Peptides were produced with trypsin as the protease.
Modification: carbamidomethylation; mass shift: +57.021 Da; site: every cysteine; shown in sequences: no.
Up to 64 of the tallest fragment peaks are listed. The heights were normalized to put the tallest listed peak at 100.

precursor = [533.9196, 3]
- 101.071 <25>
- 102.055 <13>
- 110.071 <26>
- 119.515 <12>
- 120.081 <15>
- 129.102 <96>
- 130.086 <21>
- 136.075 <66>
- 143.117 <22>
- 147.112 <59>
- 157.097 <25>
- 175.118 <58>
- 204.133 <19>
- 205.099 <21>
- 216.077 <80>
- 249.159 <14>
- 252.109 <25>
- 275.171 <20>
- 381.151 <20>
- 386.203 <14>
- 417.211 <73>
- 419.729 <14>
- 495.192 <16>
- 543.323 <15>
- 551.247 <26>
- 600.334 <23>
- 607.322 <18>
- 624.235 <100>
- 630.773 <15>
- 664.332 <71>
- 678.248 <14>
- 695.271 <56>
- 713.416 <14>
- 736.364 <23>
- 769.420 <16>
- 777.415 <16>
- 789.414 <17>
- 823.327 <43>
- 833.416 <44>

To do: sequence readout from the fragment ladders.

Precursor neutral mass is 1598.737 Da (m/z 533.9196, charge state 3+).

y ladder, starting at 19.018 for water plus a proton, read from the C-terminus:
y1 147.112: +128.094 = K
y2 204.133: +57.021 = G
y3 275.171: +71.038 = A
y5 551.247: +276.076 = possibly E + M(+15.99) (order not shown)
y6 664.332: +113.085 = L/I
y7 777.415: +113.083 = L/I
From the end of the y ladder to the whole peptide (MH+): 822.33 = an unresolved gap

b series, N-terminal residue first, counted from a proton (1.007):
b2 252.109: +251.102 = possibly H + N (order not shown)
b3 381.151: +129.042 = E
b4 495.192: +114.041 = N
b5 624.235: +129.043 = E
b6 695.271: +71.036 = A
b7 823.327: +128.056 = Q

Sequence with mass gaps: <251.102>ENEAQLL<276.076>AGK. L = Leu or Ile.

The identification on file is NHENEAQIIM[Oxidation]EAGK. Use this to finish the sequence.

251.102 Da is NH, whose residues add up to 251.102.
276.076 Da is M[Oxidation]E, whose residues add up to 276.078.
Its calculated mass is 1598.736 Da, and the precursor gives 1598.737.

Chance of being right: 99%
Marked peaks:
147.112 → y1
204.133 → y2
275.171 → y3
551.247 → y5
664.332 → y6
777.415 → y7
252.109 → b2
381.151 → b3
495.192 → b4
624.235 → b5
695.271 → b6
823.327 → b7
129.102 → y1-H2O
130.086 → y1-NH3
386.203 → y4-H2O
600.334 → y6-CH4SO
713.416 → y7-CH4SO
678.248 → b6-NH3
101.071 → Imm-Q
102.055 → Imm-E
110.071 → Imm-H